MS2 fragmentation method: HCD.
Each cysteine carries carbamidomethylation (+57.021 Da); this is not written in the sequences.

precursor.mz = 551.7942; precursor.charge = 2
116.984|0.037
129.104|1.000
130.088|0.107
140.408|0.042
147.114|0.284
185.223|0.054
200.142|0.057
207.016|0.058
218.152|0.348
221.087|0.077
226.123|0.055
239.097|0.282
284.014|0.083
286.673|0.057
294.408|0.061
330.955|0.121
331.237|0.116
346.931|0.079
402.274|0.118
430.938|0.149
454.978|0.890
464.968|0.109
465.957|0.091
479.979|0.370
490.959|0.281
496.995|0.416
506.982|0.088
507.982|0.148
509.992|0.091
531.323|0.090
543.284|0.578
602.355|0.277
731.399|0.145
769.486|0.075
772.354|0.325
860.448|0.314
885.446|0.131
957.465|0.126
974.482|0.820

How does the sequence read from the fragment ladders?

The precursor has m/z 551.7942 and charge 2+, which gives a neutral mass of 1101.574 Da.

y fragments, read from the C-terminus, starting with one water and one proton (19.018):
y1 147.114: +128.096 = K
y2 218.152: +71.038 = A
y3 331.237: +113.085 = L/I
y4 402.274: +71.037 = A
y5 531.323: +129.049 = E
y6 602.355: +71.032 = A
y7 731.399: +129.044 = E
y8 860.448: +129.049 = E
y9 974.482: +114.034 = N
Remaining mass between the last y ion and MH+: 128.10 = K

b ladder from the N-terminus, baseline proton = 1.007:
b(n) 772.354: +771.347 = an unassigned stretch
b(n) 885.446: +113.092 = L/I
Last b ion to whole peptide (MH+, less water): 199.12 = a gap (could be A + K, in either order)

Spectrum assigned to KNEEAEALAK (calc. 1101.567 Da). Note that the steps do not separate L from I.

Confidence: firm
Annotated peaks: y1-H2O (129.104), y1-NH3 (130.088), y1 (147.114), y2-H2O (200.142), y2 (218.152), b2-NH3 (226.123), y3 (331.237), y4 (402.274), y5 (531.323), parent-NH3²⁺ (543.284), y6 (602.355), y7 (731.399), b7 (772.354), y8 (860.448), b8 (885.446), y9-NH3 (957.465), y9 (974.482)